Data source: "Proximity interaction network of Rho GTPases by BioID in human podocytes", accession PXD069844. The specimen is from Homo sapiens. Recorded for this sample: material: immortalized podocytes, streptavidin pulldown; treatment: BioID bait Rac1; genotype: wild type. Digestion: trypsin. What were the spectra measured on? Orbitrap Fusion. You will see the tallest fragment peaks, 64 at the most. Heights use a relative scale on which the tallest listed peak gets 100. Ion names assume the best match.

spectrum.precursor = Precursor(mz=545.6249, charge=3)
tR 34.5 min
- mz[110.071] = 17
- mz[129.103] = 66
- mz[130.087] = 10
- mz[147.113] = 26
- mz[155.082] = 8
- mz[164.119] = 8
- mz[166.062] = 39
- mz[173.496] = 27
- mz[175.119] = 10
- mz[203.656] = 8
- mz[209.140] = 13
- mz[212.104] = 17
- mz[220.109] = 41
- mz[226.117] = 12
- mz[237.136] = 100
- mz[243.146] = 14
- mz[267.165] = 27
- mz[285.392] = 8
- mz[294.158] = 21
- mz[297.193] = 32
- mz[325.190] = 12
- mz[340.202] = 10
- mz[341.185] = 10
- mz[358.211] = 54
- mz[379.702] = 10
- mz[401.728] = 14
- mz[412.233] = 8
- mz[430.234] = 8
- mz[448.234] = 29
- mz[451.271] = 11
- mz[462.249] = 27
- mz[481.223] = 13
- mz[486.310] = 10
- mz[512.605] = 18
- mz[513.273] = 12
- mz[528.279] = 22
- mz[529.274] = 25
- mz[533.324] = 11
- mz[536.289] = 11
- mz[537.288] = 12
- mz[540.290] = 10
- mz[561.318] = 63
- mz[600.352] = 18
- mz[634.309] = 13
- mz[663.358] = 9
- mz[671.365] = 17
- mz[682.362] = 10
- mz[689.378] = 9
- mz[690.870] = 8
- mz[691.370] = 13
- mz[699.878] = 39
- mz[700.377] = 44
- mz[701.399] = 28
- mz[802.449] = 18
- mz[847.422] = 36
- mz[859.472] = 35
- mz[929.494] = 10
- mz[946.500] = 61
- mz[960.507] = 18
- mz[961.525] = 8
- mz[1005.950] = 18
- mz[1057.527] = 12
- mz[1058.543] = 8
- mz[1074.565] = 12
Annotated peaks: 147.11 y1 +K | 358.21 y3 +PN | 486.31 y4 +K | 600.35 y5 +N | 701.40 y6 +T | 802.45 y7 +T | 401.73 y7(2+) | 859.47 y8 +G | 430.23 y8(2+) | 946.50 y9 +S | 1074.57 y10 +Q | 671.37 y13(2+) +PGI | 699.88 y14(2+) +G | 512.61 y15(3+) +H | 237.14 b2 +VH | 294.16 b3 +G | 448.23 b5 +PG | 561.32 b6 +I | 689.38 b7 +Q | 129.10 y1-H2O | 130.09 y1-NH3 | 243.15 y2-H2O | 340.20 y3-H2O | 341.19 y3-NH3 | 1057.53 y10-NH3 | 529.27 y10-NH3(2+) | 690.87 y14-H2O(2+) | 691.37 y14-NH3(2+) | 379.70 b8-H2O(2+) | 209.14 a2 | 533.32 a6 | 155.08 internal GP | 212.10 internal PN | 325.19 internal GPGI | 110.07 Imm-H | 700.38 y14(2+) isotope
Candidates:
#1 VHGPGIQSGTTNKPNK: high, 99%
Mods: none
Molecular formula: C69H115N23O23
Theoretical neutral mass: 1633.8536 Da
Precursor mass error: -0.5 ppm
Bonds covered: 13 of 15
Source protein: Filamin-A (FLNA, P21333)
Position in protein: 1360-1375
Precursor neutral mass: 1633.853 Da
Order not shown by the fragments: P4-G5, P14-N15